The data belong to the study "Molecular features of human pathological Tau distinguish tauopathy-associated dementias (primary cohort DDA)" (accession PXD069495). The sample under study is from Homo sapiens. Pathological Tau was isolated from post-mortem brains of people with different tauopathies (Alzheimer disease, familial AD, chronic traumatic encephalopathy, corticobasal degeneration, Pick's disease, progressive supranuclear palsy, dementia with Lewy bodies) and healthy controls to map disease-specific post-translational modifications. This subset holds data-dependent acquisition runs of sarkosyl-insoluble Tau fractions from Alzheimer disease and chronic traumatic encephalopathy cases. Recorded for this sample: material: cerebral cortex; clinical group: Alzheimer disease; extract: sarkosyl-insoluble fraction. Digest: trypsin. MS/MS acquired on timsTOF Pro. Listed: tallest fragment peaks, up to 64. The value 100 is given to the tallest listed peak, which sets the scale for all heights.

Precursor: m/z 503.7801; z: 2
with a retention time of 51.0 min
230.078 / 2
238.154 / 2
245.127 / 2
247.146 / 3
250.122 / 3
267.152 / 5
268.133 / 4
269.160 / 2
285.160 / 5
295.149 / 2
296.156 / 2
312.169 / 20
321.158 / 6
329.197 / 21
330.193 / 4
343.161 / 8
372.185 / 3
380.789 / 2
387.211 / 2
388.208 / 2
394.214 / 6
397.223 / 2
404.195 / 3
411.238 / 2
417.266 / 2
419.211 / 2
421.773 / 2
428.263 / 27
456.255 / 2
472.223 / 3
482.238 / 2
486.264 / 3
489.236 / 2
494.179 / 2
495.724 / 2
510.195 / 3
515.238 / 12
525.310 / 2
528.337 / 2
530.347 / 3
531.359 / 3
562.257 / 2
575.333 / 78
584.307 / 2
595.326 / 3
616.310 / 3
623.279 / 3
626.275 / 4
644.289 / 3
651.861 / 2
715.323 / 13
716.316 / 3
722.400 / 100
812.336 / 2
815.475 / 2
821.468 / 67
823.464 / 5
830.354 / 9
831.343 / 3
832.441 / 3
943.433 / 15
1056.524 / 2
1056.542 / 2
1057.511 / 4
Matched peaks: y3 +PGR (329.197) | y4 +V (428.263) | y5 +F (575.333) | y6 +F (722.400) | y7 +V (821.468) | y7 2+ (411.238) | b3 +GQV (285.160) | b8 (832.441) | y3-NH3 (312.169) | b3-NH3 (268.133) | int VF (247.146) | int VFF (394.214)
Candidate: GQVFFVPGR
Conf.: 0.99
Close rivals: -
Precursor error: +6.0 ppm
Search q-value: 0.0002
Organism: Homo sapiens
Specificity: one end was not made by the enzyme